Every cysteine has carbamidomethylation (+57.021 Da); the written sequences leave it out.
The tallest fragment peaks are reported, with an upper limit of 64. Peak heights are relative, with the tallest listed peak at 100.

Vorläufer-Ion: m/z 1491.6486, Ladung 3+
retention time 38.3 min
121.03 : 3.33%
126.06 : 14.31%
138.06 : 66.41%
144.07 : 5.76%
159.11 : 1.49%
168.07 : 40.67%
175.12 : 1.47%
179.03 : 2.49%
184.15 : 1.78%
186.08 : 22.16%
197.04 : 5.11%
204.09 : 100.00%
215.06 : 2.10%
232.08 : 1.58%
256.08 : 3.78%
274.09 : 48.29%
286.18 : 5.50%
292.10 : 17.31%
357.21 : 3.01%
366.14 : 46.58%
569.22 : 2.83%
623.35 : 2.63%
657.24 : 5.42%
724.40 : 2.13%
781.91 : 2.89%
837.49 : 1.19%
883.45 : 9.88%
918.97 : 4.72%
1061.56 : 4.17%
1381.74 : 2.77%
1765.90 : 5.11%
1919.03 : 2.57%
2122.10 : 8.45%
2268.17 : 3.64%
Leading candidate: SVVAPATDGGLN(HexNAc5Hex5Fuc1NeuAc2)LTSTFLR, probability 0.90
Modified residues: an N-glycan of composition HexNAc5Hex5Fuc1NeuAc2 on N12 | Monoisotopic mass: 4471.9257 Da | Precursor error: -0.4 ppm | Cleavages seen: 6 of 18 | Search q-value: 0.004 | Source protein: Prostaglandin-H2 D-isomerase (PTGDS, P41222) | Protein positions: 67-85 | Species: Homo sapiens | Observed mass: 4471.924 Da | Order not shown by the fragments: S1-V3, P5-N12, S15-L18
Ions assigned: 204.09: oxonium HexNAc, 138.06: oxonium HexNAc fragment, 274.09: oxonium NeuAc-H2O, 366.14: oxonium HexHexNAc, 168.07: oxonium HexNAc-2H2O, 186.08: oxonium HexNAc-H2O, 292.10: oxonium NeuAc, 2122.10: Y1, 144.07: oxonium HexNAc fragment, 286.18: b(3), 657.24: oxonium HexHexNAcNeuAc, 1061.56: Y1²⁺, 2268.17: Y1+Fuc, 357.21: b(4), 781.91: y(15)²⁺, 623.35: y(5), 1919.03: Y0, 724.40: y(6), 159.11: a(2), 175.12: y(1), 837.49: y(7)

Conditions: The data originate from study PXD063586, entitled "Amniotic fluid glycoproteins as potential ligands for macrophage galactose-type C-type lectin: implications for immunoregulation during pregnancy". The material is from Homo sapiens. Conditions of this sample: material: amniotic fluid. Digest: trypsin. Which instrument? Orbitrap Exploris 480.